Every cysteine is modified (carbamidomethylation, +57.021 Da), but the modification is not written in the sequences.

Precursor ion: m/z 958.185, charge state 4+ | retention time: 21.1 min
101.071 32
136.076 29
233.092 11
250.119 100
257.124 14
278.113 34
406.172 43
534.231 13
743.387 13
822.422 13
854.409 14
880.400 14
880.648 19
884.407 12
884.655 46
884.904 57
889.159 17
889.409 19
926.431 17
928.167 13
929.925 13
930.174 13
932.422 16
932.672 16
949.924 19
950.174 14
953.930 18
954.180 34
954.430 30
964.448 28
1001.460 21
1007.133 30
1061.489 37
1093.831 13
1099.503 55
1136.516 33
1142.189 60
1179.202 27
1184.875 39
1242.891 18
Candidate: NYQQNYQNSESGEKNEGSESAPEGQAQQRRPYR 90%
Mods: none; Elemental formula: C156H237N53O61; Theoretical neutral mass: 3828.7072 Da; Matched intensity: 62%; Source protein: Y-box-binding protein 1 (YBX1, P67809); Protein's organism: Homo sapiens; Order taken from the database: N1-Y2, S9-E10, S11-E19, S20-A21, P22-R33
Labelled peaks:
743.39,y12^2
822.42,y14^2
854.41,y23^3
926.43,y25^3
964.45,y26^3
1007.13,y27^3
1061.49,y28^3
1099.50,y29^3
1142.19,y30^3
1184.88,y31^3
278.11,b2
406.17,b3
534.23,b4
250.12,a2
953.93,parent-NH3^4
257.12,int QQ
101.07,immonium Q
136.08,immonium Y
954.18,parent-NH3^4+i
954.43,parent-NH3^4+2i

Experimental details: organism=Homo sapiens. Sample conditions: strain: K562; material: cytoplasmic fraction; extract: total protein; method: nanoLC-MS/MS Q Exactive Plus, data-dependent; fraction: unfractionated. Proteolysis was carried out with trypsin. Frag. method: HCD.